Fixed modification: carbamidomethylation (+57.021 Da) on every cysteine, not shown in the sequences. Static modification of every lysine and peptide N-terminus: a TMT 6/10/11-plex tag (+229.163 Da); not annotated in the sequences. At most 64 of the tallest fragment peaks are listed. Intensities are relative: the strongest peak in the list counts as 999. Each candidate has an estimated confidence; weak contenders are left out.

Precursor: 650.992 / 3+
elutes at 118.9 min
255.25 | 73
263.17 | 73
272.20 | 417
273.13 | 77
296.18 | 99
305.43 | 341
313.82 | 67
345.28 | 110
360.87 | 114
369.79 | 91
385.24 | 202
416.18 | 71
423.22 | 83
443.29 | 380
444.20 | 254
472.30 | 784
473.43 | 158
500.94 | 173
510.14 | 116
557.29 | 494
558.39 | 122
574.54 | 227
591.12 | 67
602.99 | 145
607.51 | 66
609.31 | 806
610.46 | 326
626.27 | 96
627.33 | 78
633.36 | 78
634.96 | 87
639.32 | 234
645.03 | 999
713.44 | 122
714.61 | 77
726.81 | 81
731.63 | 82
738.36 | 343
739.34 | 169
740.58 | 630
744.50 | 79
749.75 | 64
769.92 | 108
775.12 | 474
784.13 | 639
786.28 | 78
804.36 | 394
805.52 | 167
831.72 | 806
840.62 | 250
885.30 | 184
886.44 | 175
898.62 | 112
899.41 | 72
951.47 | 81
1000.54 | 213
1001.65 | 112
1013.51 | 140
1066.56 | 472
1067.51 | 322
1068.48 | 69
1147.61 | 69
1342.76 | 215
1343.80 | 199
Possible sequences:
- DVLSCFDFEHSIPR, 99%
PTMs: only the fixed ones
Cleavages seen: 10 of 13
Organism: Paratrimastix pyriformis
Order not fixed by the main ion series: V2-L3, S4-C5, P13-R14
What each peak is:
645.03  precursor-H2O+++
609.31  y5
472.30  y4
784.13  b11++
740.58  b10++
557.29  b3
775.12  b11-H2O++
1066.56  b7
272.20  y2
804.36  b5
443.29  y7++
738.36  y6
305.43  y5++
610.46  y5 isotope
1067.51  b7 isotope
840.62  b12++
574.54  y9++
1000.54  y8
385.24  y3
885.30  y7
500.94  y8++
739.34  y6 isotope
805.52  b5 isotope
473.43  y4 isotope
558.39  b3 isotope
1001.65  y8 isotope
345.28  b1
296.18  y7+++ or y5-H2O++
626.27  b4-H2O
369.79  y6++
951.47  b6
255.25  y2-NH3
416.18  a2
1147.61  y9
607.51  b8++

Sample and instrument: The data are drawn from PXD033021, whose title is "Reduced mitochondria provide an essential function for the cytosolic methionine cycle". The sample was taken from Paratrimastix pyriformis. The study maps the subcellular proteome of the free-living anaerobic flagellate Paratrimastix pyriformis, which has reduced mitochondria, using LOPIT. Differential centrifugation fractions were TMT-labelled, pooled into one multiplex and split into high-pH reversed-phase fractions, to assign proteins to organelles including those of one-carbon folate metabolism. Recorded for this sample: material: cells; tmt channels: differential centrifugation subcellular fractions (LOPIT). Protein cleavage by trypsin. The peptide ions were fragmented by CID; the mass spectrometer was Orbitrap Fusion. Expect fragment mass errors of up to 0.5 m/z.